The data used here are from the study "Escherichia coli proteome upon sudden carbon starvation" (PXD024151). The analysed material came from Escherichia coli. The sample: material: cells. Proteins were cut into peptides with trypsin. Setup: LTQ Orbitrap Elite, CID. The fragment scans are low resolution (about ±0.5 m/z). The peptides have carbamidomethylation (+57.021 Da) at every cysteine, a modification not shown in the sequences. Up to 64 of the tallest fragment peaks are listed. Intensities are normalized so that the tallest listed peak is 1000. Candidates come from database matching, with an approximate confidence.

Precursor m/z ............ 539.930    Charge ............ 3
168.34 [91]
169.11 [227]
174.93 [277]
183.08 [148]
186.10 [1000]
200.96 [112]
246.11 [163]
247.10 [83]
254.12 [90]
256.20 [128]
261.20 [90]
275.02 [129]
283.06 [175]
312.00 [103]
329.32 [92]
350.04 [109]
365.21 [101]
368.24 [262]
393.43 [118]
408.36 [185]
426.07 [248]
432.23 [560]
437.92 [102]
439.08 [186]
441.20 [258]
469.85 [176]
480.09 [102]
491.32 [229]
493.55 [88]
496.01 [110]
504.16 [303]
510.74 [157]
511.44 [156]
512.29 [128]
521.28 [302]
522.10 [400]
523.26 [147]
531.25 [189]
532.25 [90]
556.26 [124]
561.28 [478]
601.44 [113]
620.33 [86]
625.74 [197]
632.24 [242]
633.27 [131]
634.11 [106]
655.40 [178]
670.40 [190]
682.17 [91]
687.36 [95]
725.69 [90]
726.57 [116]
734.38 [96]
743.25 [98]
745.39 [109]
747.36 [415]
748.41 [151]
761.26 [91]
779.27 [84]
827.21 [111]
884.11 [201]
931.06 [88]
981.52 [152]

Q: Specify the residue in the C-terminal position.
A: Residue: arginine (R).

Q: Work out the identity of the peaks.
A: 246.11: y2, 432.23: y3, 561.28: y4, 632.24: y5, 747.36: y6, 496.01: y8^2, 625.74: y10^2, 183.08: b2, 368.24: b4, 743.25: b7, 633.27: y5 iso1, 748.41: y6 iso1

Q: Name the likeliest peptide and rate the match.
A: (pyro)-QAGKPYDKDAEWAR [99%]

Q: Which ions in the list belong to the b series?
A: b2, b4 and b7.

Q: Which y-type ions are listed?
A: y2, y3, y4, y5, y6, y8 and y10.